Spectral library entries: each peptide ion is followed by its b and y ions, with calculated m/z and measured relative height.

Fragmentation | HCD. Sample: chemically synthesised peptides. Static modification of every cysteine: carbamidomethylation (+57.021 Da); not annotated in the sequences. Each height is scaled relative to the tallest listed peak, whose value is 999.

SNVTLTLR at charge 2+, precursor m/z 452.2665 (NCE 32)
175.119   120 [y1], 202.082   959 [b2], 288.203   40 [y2]
301.151   80 [b3], 389.251   210 [y3], 402.198   20 [b4]
502.335   549 [y4], 603.382   999 [y5], 702.451   470 [y6]

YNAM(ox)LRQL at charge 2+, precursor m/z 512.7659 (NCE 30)
132.102   30 [y1], 260.160   50 [y2], 278.114   599 [b2]
338.694   20 [y5 2+], 349.151   150 [b3], 374.213   90 [y6 2+]
383.189   40 [b6 2+], 416.262   310 [y3], 431.234   30 [y7 2+]
447.219   30 [b7 2+], 496.186   40 [b4], 529.346   430 [y4]
609.270   20 [b5], 676.381   360 [y5], 747.418   999 [y6]
765.371   70 [b6], 861.461   420 [y7], 893.430   40 [b7]

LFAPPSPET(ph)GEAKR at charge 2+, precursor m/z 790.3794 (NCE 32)
175.119   90 [y1], 261.160   180 [b2], 332.197   50 [b3]
374.251   40 [y3], 527.732   20 [y9 2+], 560.315   130 [y5]
624.785   999 [y11 2+], 660.303   40 [y12 2+], 741.329   80 [y6]
967.424   90 [y8], 1151.509   180 [y10], 1248.562   100 [y11]

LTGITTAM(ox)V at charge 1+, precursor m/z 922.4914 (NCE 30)
215.139   310 [b2], 265.122   999 [y2], 272.160   420 [b3]
336.159   609 [y3], 385.245   190 [b4], 437.206   310 [y4]
486.292   240 [b5], 538.254   490 [y5], 587.340   190 [b6]
658.377   270 [b7], 805.412   140 [b8]

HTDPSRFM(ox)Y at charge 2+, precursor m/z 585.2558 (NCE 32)
182.081   53 [y1], 239.114   457 [b2], 329.117   21 [y2]
354.141   298 [b3], 408.689   21 [y6 2+], 421.201   21 [b7 2+]
494.719   85 [b8 2+], 816.371   999 [y6], 931.398   287 [y7]
1032.446   319 [y8]

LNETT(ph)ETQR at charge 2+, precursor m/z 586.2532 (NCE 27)
175.119   130 [y1], 228.134   979 [b2], 303.178   310 [y2]
357.177   400 [b3], 357.645   30 [y5 2+], 408.168   30 [y6 2+]
458.225   130 [b4], 472.690   40 [y7 2+], 529.711   160 [y8 2+]
714.282   849 [y5], 815.329   999 [y6], 944.372   699 [y7]
1058.415   280 [y8]

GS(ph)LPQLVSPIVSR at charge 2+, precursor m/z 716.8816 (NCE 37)
175.119   60 [y1], 262.151   70 [y2], 329.698   10 [y6 2+]
361.219   50 [y3], 474.303   10 [y4], 548.330   200 [y10 2+]
571.356   350 [y5], 658.388   999 [y6], 757.457   939 [y7]
870.541   919 [y8], 998.599   290 [y9], 1095.652   370 [y10]